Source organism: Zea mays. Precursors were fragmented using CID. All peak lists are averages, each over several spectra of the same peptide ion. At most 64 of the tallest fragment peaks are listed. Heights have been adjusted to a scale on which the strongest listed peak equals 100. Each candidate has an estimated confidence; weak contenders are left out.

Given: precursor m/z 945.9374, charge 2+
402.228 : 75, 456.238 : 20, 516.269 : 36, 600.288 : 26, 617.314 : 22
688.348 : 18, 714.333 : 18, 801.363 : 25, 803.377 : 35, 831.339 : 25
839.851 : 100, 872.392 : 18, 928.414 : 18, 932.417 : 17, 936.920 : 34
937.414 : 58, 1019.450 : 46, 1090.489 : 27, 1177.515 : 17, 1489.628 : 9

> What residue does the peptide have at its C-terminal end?
K (lysine).

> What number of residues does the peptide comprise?
Its length is 19 residues.

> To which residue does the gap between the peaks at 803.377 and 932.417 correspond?
The gap amounts to 129.040; the matching residue is glutamate (E) at residue mass 129.043.

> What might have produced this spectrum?
LVQDGSNSASEDATNPSAK
Probability: 99%

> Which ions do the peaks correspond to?
402.228: y4
456.238: b4
516.269: y5
600.288: b6
617.314: y6
688.348: y7
714.333: b7
801.363: b8
803.377: y8
831.339: y17-NH3++
839.851: y17++
872.392: b9
932.417: y9
936.920: parent-H2O++
937.414: parent-NH3++
1019.450: y10
1090.489: y11
1177.515: y12
1489.628: b15

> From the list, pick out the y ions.
y4, y5, y6, y7, y8, y9, y10, y11, y12 and y17.

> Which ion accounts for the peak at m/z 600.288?
You are looking at b6 at m/z 600.288, which corresponds to the first 6 residues (LVQDGS), charge 1+.

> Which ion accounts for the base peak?
Ion: y17++. m/z: 839.851. Corresponds to the last 17 residues (QDGSNSASEDATNPSAK), charge 2+.